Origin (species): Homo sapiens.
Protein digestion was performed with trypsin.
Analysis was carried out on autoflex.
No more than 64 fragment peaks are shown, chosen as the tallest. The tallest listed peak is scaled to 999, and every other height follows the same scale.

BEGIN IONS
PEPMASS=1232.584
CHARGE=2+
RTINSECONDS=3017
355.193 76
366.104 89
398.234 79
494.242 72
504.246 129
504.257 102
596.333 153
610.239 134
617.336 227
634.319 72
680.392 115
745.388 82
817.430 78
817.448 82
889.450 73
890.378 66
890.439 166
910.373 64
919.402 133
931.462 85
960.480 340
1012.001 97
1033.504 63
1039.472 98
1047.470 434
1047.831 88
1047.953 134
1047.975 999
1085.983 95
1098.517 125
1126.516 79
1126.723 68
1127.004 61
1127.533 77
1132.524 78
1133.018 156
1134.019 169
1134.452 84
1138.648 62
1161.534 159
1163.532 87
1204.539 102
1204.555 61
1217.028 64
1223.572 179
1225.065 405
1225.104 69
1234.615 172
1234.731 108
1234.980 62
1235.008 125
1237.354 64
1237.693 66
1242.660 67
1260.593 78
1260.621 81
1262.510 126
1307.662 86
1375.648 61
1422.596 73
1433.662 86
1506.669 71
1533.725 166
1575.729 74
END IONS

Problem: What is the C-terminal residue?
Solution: Arginine [R].

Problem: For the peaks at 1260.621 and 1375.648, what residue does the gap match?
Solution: The two peaks differ by 115.027; this matches aspartate (D), residue mass 115.027.

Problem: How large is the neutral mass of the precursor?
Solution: Mass (neutral) 2463.153 Da, computed as (m/z − 1.00728) × 2.

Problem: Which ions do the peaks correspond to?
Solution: 504.26 [y(5)], 617.34 [y(6)], 745.39 [y(7)], 889.45 [y(9)], 960.48 [y(10)], 1204.56 [y(12)], 1533.73 [y(15)], 1047.47 [y(20)++], 1132.52 [y(22)++], 596.33 [b(6)], 931.46 [b(9)], 1161.53 [b(11)], 1260.62 [b(12)], 1375.65 [b(13)], 1575.73 [b(15)], 1223.57 [parent-H2O++], 1047.98 [y(20)++ M+1], 1133.02 [y(22)++ M+1]

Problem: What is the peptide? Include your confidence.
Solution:
  ISGLPQGYDTEVDEAGSQLSGGQR, 99%

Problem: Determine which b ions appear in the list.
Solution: b6, b9, b11, b12, b13 and b15.

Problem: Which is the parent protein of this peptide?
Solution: Antigen peptide transporter 1 (TAP1, Q03518), residues 625 to 648.